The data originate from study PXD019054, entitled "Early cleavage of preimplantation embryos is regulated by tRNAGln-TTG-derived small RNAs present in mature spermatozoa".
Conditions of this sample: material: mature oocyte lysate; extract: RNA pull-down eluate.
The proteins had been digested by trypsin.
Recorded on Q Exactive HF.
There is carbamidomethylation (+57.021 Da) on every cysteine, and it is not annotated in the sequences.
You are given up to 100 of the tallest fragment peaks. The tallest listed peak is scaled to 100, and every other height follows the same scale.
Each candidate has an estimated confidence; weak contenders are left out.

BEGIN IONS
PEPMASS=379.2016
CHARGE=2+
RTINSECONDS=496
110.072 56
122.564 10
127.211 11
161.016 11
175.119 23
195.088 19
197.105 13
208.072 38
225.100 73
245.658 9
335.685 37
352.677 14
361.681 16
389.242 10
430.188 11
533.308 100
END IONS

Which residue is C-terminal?
Arginine, i.e. R.

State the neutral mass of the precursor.
The value is 756.389 Da, the product of (m/z − 1.00728) and 2.

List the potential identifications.
SHGSITR
Reliability: fairly high, 95%

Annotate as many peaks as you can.
110.072: imm. H, 175.119: y1, 195.088: int(HG), 197.105: a2, 225.100: b2, 335.685: y6^2, 533.308: y5

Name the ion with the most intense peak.
Ion: y5. m/z: 533.308. Corresponds to the last 5 residues (GSITR), charge 1+.

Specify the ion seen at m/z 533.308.
The peak at m/z 533.308 belongs to y5, i.e. the last 5 residues (GSITR), charge 1+.

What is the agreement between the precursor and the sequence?
Compared with the calculated m/z (379.2012), the error amounts to +1.1 ppm.

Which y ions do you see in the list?
y1, y5 and y6.